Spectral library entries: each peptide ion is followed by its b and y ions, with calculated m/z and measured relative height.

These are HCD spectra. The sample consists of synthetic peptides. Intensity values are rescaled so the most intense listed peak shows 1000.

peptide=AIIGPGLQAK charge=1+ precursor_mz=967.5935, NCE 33
185.128 89 b2
218.150 66 y2
346.208 215 y3
355.234 35 b4
459.293 106 y4
509.308 207 b6
516.314 58 y5
613.367 646 y6
622.392 114 b7
670.388 1000 y7
750.451 72 b8
783.472 439 y8
821.488 73 b9

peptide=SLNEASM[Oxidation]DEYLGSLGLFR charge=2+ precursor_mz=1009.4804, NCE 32
175.119 223 y1
201.123 251 b2
315.166 196 b3
322.187 226 y2
435.271 81 y3
444.209 200 b4
492.293 429 y4
515.246 79 b5
602.278 26 b6
605.377 221 y5
692.409 204 y6
749.430 1000 y7
862.515 541 y8
864.340 29 b8
993.383 24 b9
1025.578 470 y9
1154.620 342 y10
1269.647 383 y11
1416.683 131 y12
1503.715 327 y13
1574.752 133 y14
1703.795 21 y15
1817.837 20 y16

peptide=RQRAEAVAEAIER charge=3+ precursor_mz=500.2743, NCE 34
175.119 833 y1
209.126 12 y3++
221.138 140 b3++
244.645 7 y4++
256.656 39 b4++
285.167 16 b2
304.162 95 y2
321.178 441 b5++
344.685 11 y6++
356.696 158 b6++
394.219 8 y7++
406.230 118 b7++
417.246 117 y3
441.268 14 b3
441.749 133 b8++
488.283 548 y4
506.270 872 b9++
541.789 1000 b10++
598.331 394 b11++
607.828 36 y11++
617.325 356 y5
641.348 15 b5
662.852 531 b12++
671.857 257 y12++
688.362 594 y6
712.385 34 b6
787.431 150 y7
858.468 173 y8
987.511 35 y9
1058.548 40 y10
1082.570 23 b10

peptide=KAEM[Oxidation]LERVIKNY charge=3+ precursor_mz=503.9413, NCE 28
182.081 1000 y1
200.139 31 b2
296.124 97 y2
396.740 16 y6++
424.219 40 y3
437.726 22 b7++
487.260 52 b8++
543.802 127 b9++
607.850 334 b10++
655.842 134 y10++
664.871 163 b11++
691.361 418 y11++
1034.599 13 y8
1086.598 25 b9

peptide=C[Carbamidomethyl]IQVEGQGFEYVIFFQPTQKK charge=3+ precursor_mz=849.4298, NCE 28
147.113 93 y1
274.122 745 b2
275.208 77 y2
402.181 998 b3
501.249 227 b4
601.367 876 y5
630.292 76 b5
699.893 89 y11++
729.425 90 y6
866.459 209 y14++
876.494 413 y7
930.488 125 y15++
958.999 363 y16++
1023.562 1000 y8
1073.054 350 y18++
1136.646 622 y9
1137.084 330 y19++
1148.504 159 b10
1235.715 383 y10
1398.778 176 y11
1527.821 155 y12
1731.911 68 y14